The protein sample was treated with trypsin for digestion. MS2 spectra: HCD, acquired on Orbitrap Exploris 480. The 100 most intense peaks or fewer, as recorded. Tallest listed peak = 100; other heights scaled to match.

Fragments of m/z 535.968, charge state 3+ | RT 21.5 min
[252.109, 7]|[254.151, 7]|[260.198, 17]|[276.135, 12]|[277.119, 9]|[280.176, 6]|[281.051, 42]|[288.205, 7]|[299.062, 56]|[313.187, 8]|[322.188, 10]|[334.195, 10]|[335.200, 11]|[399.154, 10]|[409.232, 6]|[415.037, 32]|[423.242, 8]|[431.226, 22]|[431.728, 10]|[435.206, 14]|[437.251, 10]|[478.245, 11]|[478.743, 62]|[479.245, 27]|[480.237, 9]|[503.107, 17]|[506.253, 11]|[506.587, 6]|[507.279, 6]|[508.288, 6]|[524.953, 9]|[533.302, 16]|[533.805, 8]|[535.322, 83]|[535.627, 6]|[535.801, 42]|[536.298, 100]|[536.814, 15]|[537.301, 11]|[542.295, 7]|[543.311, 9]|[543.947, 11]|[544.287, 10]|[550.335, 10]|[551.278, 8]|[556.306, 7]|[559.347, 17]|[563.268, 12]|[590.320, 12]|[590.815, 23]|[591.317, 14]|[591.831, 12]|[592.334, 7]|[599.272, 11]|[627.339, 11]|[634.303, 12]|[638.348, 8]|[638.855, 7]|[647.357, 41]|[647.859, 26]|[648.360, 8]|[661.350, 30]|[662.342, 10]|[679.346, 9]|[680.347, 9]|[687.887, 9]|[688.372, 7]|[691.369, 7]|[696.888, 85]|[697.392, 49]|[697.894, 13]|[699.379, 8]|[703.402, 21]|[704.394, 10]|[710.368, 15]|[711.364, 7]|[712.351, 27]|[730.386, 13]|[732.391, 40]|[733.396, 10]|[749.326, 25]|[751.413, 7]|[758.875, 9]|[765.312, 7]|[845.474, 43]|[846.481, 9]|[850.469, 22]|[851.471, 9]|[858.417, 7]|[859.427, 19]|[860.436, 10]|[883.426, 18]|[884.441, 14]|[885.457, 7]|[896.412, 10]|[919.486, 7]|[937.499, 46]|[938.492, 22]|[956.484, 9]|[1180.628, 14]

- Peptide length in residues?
  15 amino acid residues.

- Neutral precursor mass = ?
  1604.882 Da, calculated as (m/z − 1.00728) × 3.

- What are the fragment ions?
  - 559.347: y5
- 280.176: y5²⁺
- 703.402: y7
- 850.469: y8
- 937.499: y9
- 533.302: y10²⁺
- 1180.628: y11
- 590.815: y11²⁺
- 647.357: y12²⁺
- 696.888: y13²⁺
- 313.187: b3
- 335.200: b6²⁺
- 730.386: b14²⁺
- 919.486: y9-H2O
- 638.348: y12-H2O²⁺
- 687.887: y13-H2O²⁺
- 688.372: y13-NH3²⁺
- 533.805: y10²⁺ M+1
- 591.317: y11²⁺ M+1
- 638.855: y12-H2O²⁺ M+1
- 647.859: y12²⁺ M+1
- 648.360: y12²⁺ M+2
- 697.392: y13²⁺ M+1
- 697.894: y13²⁺ M+2
- 851.471: y8 M+1

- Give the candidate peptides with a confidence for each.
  {"NVVLDKSFGSPTITK": "99%"}